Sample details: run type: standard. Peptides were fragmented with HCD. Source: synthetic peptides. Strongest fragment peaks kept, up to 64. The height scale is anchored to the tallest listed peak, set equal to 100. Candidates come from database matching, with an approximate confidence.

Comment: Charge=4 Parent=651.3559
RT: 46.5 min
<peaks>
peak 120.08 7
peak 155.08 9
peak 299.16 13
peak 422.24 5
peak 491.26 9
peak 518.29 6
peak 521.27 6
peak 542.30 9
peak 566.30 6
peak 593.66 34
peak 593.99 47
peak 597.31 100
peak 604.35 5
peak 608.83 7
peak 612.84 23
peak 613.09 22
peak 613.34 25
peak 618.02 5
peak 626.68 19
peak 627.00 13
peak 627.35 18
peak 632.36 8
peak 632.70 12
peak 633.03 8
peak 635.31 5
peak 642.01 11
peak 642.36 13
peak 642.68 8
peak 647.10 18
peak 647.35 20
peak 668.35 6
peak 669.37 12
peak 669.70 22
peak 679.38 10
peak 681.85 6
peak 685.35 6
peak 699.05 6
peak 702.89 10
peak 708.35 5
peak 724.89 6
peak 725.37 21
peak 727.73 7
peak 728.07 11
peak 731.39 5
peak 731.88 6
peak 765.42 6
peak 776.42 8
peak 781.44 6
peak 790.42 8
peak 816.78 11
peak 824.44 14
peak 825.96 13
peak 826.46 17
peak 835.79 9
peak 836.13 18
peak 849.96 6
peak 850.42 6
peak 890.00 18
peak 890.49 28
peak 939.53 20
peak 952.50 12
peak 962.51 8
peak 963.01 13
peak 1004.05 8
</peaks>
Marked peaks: 597.31 [y5], 299.16 [y5++], 725.37 [y6 +Q], 824.44 [y7 +V], 952.50 [y8 +Q], 668.35 [y11++ +HFV], 724.89 [y12++ +I], 781.44 [y13++ +L], 849.96 [y14++ +H], 962.51 [y16++ +PQ], 642.01 [y16+++], 727.73 [y19+++ +SGL], 765.42 [y20+++ +L], 816.78 [y22+++ +PG], 612.84 [y22++++], 835.79 [y23+++ +G], 155.08 [b2 +PG], 422.24 [b5 +PGL], 566.30 [b7 +SG], 679.38 [b8 +L], 776.42 [b9 +P], 521.27 [b11++ +QH], 702.89 [b14++ +LIH], 825.96 [b16++ +FV], 890.00 [b17++ +Q], 593.66 [b17+++], 939.53 [b18++ +V], 626.68 [b18+++], 669.37 [b19+++ +Q], 708.35 [y6-NH3], 491.26 [b6-H2O], 647.10 [precursor-NH3++++], 120.08 [imm F], 593.99 [b17+++ 13C], 613.09 [y22++++ 13C], 613.34 [y22++++ 13C2], 647.35 [precursor-NH3++++ 13C], 669.70 [b19+++ 13C], 728.07 [y19+++ 13C], 826.46 [b16++ 13C], 836.13 [y23+++ 13C], 963.01 [y16++ 13C]
Candidate: PGPGLSGLPQHLIHFVQVQPSHTR
Certainty: very high
Modifications: none
Molecular formula: C118H184N36O31
Mass error: +0.6 ppm
Share of listed intensity explained: 77%
Order taken from the database: P3-G4, S6-G7, F15-V16, P20-R24